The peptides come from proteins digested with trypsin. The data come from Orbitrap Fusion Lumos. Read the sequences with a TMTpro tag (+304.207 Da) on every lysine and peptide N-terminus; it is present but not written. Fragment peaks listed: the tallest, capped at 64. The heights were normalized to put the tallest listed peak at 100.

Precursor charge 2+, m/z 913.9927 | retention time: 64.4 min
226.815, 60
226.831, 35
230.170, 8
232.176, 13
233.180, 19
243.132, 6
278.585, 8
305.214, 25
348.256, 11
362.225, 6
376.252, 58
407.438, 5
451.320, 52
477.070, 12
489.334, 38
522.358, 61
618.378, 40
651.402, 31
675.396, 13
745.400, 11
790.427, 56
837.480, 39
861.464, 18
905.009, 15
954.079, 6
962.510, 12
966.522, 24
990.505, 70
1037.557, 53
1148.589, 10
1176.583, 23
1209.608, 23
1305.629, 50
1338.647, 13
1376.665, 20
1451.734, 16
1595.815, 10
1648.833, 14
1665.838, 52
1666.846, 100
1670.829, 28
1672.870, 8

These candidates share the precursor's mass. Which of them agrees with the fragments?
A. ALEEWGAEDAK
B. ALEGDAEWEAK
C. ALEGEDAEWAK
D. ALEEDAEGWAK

Candidate B: ALEGDAEWEAK.

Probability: 99%
Explained peaks: 990.505 is b7 | 522.358 is y2 | 376.252 is b1 | 790.427 is b5 | 1037.557 is y6 | 451.320 is y1 | 1305.629 is b9 | 618.378 is b3 | 837.480 is y4 | 489.334 is b2 | 651.402 is y3 | 305.214 is tag ion | 966.522 is y5 | 1176.583 is b8 | 1209.608 is y8 | 1376.665 is b10 | 861.464 is b6 | 1451.734 is y10 | 1338.647 is y9 | 675.396 is b4 | 962.510 is a7 | 348.256 is a1 | 1148.589 is a8 | 243.132 is int LE